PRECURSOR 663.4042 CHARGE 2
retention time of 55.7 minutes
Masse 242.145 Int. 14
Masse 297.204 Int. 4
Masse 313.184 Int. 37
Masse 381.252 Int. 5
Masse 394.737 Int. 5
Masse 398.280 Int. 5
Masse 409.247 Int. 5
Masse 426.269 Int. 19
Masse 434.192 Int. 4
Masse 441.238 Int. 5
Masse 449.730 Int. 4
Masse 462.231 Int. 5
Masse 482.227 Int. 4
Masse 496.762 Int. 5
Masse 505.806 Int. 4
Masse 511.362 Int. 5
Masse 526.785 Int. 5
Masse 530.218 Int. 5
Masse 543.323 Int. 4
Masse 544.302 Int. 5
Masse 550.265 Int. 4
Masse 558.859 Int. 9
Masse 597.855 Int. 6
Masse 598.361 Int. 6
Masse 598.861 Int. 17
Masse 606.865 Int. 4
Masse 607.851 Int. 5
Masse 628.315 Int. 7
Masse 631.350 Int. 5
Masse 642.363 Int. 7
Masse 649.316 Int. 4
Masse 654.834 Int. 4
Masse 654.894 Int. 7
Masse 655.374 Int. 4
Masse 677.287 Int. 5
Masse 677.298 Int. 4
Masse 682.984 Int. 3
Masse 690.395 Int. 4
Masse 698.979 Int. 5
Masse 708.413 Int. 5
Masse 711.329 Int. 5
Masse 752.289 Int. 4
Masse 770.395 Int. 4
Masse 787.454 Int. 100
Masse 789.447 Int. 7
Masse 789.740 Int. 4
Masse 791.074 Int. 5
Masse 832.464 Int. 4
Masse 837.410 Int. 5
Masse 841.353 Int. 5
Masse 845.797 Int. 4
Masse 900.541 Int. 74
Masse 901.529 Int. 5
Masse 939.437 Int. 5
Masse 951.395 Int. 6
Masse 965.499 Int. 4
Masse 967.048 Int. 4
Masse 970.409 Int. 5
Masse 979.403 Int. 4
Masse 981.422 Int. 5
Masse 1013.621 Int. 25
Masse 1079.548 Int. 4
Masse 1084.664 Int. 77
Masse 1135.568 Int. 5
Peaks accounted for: 690.395 y6+, 787.454 y7+, 900.541 y8+, 1013.621 y9+, 1084.664 y10+, 606.865 y11++, 242.145 b2+, 313.184 b3+, 426.269 b4+, 597.855 y11-H2O++, 598.361 y11-NH3++, 409.247 b4-NH3+, 654.894 precursor-NH3++
Peptide: IQAILPTLESLK [99%]
PTMs: none
Elemental formula: C61H108N14O18
Calculated monoisotopic mass: 1324.7966 Da
Precursor error: -2.1 ppm
Backbone bonds with an ion: 6 of 11
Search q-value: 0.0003
Source protein: Phosphoglycerate kinase (NEF87_004365, A0ABY6HXD5)
Precursor neutral mass: 1324.794 Da
Order not shown by the fragments: T7-K12

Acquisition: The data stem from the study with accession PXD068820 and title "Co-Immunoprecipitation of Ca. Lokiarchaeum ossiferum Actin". Derived from Candidatus Lokiarchaeum ossiferum. The sample: material: formaldehyde-crosslinked cell lysate; treatment: anti-Lokiactin antibody pull-down; extract: immunoprecipitation, on-bead digest. Proteolysis: trypsin. Which instrument? timsTOF HT.